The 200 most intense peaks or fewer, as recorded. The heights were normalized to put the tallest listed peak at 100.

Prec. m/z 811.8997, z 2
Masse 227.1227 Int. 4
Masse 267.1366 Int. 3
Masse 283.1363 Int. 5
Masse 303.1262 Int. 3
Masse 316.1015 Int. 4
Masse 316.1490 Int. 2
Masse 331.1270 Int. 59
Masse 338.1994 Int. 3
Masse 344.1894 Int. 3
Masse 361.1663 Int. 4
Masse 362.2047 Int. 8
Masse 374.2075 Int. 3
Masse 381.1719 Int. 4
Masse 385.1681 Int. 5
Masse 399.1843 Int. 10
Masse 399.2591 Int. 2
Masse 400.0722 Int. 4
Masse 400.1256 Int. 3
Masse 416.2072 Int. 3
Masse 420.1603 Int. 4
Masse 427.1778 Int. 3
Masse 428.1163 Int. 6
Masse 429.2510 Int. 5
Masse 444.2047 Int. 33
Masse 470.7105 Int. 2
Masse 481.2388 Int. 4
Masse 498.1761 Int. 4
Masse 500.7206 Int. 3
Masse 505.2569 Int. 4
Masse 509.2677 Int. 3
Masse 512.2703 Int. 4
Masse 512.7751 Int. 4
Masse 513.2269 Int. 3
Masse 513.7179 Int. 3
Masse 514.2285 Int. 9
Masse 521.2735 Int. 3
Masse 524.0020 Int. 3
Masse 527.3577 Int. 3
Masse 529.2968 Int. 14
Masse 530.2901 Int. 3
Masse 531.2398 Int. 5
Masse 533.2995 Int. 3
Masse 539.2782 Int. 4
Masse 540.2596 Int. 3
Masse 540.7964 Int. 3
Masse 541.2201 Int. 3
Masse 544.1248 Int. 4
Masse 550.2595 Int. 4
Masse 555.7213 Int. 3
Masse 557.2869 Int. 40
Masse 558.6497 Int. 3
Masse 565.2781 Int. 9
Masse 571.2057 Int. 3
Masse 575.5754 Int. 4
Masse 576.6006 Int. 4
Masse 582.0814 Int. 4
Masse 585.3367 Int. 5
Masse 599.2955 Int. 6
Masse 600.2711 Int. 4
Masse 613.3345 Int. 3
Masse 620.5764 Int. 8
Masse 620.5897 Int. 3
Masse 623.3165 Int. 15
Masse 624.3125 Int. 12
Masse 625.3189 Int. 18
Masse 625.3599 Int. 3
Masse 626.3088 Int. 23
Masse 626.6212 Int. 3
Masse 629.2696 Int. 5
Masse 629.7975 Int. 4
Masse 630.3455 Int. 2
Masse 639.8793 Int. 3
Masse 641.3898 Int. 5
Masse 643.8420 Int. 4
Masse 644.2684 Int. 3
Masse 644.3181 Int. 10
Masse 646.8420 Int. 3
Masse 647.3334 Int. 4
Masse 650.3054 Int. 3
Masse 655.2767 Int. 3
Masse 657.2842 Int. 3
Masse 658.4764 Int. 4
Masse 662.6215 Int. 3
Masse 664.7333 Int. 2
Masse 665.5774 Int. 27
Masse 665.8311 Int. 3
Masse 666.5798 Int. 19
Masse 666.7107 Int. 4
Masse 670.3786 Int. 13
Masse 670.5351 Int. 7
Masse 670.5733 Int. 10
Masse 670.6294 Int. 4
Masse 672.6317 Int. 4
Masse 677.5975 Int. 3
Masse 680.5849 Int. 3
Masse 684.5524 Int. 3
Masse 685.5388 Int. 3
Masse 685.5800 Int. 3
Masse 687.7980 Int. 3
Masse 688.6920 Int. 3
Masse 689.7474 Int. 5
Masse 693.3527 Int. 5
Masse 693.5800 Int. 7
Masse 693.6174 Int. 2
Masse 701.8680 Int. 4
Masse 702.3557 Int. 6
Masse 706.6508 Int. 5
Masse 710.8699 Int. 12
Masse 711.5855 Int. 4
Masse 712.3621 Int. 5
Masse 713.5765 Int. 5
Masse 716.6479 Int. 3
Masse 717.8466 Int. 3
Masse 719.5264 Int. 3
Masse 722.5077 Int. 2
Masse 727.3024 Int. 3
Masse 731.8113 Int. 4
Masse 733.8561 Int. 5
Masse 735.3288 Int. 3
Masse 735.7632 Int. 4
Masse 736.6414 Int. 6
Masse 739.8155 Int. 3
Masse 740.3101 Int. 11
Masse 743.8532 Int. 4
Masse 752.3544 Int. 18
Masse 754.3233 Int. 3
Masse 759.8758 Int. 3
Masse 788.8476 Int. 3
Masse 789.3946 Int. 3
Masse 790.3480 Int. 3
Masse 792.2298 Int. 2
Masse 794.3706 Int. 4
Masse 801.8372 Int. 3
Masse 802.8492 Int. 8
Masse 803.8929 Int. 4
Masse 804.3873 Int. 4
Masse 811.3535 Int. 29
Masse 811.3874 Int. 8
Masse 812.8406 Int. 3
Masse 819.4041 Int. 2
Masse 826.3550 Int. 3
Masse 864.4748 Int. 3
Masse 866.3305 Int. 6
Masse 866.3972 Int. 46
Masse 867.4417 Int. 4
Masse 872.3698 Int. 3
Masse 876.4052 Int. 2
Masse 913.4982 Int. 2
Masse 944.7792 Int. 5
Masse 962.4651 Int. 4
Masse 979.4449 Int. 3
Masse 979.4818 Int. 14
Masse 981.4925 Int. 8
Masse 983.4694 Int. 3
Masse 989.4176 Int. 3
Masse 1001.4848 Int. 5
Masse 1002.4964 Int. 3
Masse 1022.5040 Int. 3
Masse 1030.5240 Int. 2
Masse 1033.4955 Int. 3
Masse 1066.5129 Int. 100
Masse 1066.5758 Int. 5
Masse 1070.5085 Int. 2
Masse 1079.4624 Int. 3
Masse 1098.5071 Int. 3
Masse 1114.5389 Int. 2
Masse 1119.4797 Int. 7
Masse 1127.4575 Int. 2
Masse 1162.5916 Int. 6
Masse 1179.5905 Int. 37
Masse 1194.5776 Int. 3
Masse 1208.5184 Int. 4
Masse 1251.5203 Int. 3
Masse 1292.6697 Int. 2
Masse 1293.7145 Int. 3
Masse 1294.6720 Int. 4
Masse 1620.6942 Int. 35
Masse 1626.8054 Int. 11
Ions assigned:
- y3+ +TNK, 362.2047
- y4+ +F, 509.2677
- y5+ +N, 623.3165
- y6+ +E, 752.3544
- y7+ +N, 866.3972
- y8+ +L, 979.4818
- y9+ +S, 1066.5129
- y10+ +L, 1179.5905
- y11+ +L, 1292.6697
- y11++, 646.8420
- y12++ +Q, 710.8699
- b3+ +SDQ, 331.1270
- b4+ +L, 444.2047
- b5+ +L, 557.2869
- b6+ +S, 644.3181
- b10+, 1114.5389
- y3-H2O+, 344.1894
- y6-NH3+, 735.3288
- y8-NH3+, 962.4651
- y8-H2O++, 481.2388
- y10-NH3+, 1162.5916
- y12-H2O++, 701.8680
- y12-NH3++, 702.3557
- y13-NH3++, 759.8758
- b4-NH3+, 427.1778
- b5-H2O+, 539.2782
- b5-NH3+, 540.2596
- b6-H2O+, 626.3088
- b9-NH3+, 983.4694
- a3+, 303.1262
- a5+, 529.2968
Peptide call: SDQLLSLNENFTNK (near certain, 99%)
Modifications: none
Molecular formula: C69H111N19O26
Monoisotopic mass: 1621.7948 Da
Error: -6.1 ppm
Explained intensity: 41%
Bonds covered: 10 of 13
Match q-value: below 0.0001

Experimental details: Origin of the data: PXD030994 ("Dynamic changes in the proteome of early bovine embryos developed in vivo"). Organism(s): Bos taurus. The sample: strain: Holstein (donor dams); material: pooled embryos; setting: developed in vivo; time: 8-12 cell stage. For digestion, trypsin was used. The data come from timsTOF Pro.